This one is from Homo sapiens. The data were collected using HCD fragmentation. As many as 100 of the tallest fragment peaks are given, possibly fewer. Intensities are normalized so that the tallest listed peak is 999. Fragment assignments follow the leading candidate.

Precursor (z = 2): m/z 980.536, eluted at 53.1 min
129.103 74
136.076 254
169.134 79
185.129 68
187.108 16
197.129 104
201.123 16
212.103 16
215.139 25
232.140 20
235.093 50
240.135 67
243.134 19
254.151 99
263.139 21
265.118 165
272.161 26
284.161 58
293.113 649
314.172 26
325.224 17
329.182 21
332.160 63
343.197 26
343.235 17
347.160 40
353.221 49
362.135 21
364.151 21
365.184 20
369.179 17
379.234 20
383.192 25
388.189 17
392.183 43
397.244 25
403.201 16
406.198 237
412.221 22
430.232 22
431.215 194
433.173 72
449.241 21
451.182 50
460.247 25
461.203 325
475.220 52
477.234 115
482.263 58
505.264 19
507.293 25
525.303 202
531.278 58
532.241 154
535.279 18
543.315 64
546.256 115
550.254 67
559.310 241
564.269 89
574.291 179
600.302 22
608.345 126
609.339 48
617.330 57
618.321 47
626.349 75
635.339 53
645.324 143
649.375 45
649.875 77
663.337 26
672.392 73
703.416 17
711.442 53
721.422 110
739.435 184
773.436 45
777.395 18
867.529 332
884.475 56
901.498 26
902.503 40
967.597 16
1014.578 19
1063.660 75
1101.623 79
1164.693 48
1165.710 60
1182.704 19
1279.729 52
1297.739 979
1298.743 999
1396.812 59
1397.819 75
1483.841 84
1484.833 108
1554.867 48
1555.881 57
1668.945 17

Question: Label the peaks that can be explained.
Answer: 235.093 = y2, 431.215 = y4, 559.310 = y5, 672.392 = y6, 773.436 = y7, 901.498 = y8, 1014.578 = y9, 1101.623 = y10, 1297.739 = y12, 649.375 = y12^2+, 1396.812 = y13, 1483.841 = y14, 1554.867 = y15, 293.113 = b2, 406.198 = b3, 477.234 = b4, 564.269 = b5, 663.337 = b6, 884.475 = y8-NH3, 1279.729 = y12-H2O, 388.189 = b3-H2O, 546.256 = b5-H2O, 645.324 = b6-H2O, 265.118 = a2, 449.241 = a4, 635.339 = a6, 169.134 = int(VP-CO), 185.129 = int(IA), 187.108 = int(SV), 197.129 = int(VP), 201.123 = int(SL), 215.139 = int(TL), 243.134 = int(EI), 254.151 = int(IAS-H2O), 272.161 = int(IAS), 284.161 = int(SVP), 314.172 = int(EIA), 325.224 = int(KPV), 329.182 = int(SLQ), 343.197 = int(LQT), 343.235 = int(TLK), 397.244 = int(PVSL), 430.232 = int(SLQT), 525.303 = int(PVSLQ), 626.349 = int(PVSLQT), 136.076 = Imm-Y, 1298.743 = y12 iso1, 1397.819 = y13 iso1, 1484.833 = y14 iso1, 1555.881 = y15 iso1

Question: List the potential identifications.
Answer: YEIASVPVSLQTLKPVTD
Reliability: 99%

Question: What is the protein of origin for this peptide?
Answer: WD repeat-containing protein WRAP73 (WRAP73, Q9P2S5), residues 308 to 325.

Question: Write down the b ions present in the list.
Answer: b2, b3, b4, b5 and b6.

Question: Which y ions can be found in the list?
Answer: y2, y4, y5, y6, y7, y8, y9, y10, y12, y13, y14 and y15.

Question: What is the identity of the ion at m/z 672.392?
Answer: The signal at m/z 672.392 is annotated y6: the last 6 residues (LKPVTD), charge 1+.